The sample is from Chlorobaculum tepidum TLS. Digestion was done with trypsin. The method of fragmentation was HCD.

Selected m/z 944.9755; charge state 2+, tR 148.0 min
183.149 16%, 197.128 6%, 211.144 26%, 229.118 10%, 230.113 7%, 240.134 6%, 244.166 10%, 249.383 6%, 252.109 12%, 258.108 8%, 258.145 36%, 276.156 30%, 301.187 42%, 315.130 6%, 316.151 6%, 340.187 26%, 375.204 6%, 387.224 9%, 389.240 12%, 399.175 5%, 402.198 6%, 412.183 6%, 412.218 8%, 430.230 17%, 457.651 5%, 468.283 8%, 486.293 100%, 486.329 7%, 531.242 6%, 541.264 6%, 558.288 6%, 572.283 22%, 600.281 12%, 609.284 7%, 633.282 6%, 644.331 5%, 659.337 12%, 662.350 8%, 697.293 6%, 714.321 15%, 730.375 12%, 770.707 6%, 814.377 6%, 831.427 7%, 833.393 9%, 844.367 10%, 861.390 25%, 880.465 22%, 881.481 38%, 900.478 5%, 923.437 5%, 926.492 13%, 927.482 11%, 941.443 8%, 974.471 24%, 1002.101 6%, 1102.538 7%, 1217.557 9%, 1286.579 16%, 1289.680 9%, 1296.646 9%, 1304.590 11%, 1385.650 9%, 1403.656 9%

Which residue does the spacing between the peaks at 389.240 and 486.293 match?
That is a gap of 97.053, so it matches proline (P) (residue mass 97.053).

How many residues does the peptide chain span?
16 residues long.

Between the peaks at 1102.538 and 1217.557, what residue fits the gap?
For a gap of 115.019, the match is aspartate (D), with residue mass 115.027.

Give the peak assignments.
276.156,y2+
389.240,y3+
486.293,y4+
1289.680,y11+
229.118,b2+
316.151,b3+
600.281,b5+
714.321,b6+
861.390,b7+
974.471,b8+
1102.538,b9+
1217.557,b10+
609.284,b10++
1304.590,b11+
1403.656,b12+
258.145,y2-H2O+
468.283,y4-H2O+
697.293,b6-NH3+
844.367,b7-NH3+
1286.579,b11-H2O+
1385.650,b12-H2O+
572.283,a5+
833.393,a7+
183.149,internal PL-CO
197.128,internal VP
211.144,internal PL
252.109,internal HN
340.187,internal PLE
375.204,internal NFI
399.175,internal FHN

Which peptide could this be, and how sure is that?
1. LDSFHNFIQDSVPLEK - 0.99

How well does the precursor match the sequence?
The expected m/z is 944.9756, making the error -0.1 ppm.

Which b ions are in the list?
b2, b3, b5, b6, b7, b8, b9, b10, b11 and b12.

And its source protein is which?
DNA-directed RNA polymerase subunit beta (rpoB, Q8KG15), residues 31 to 46.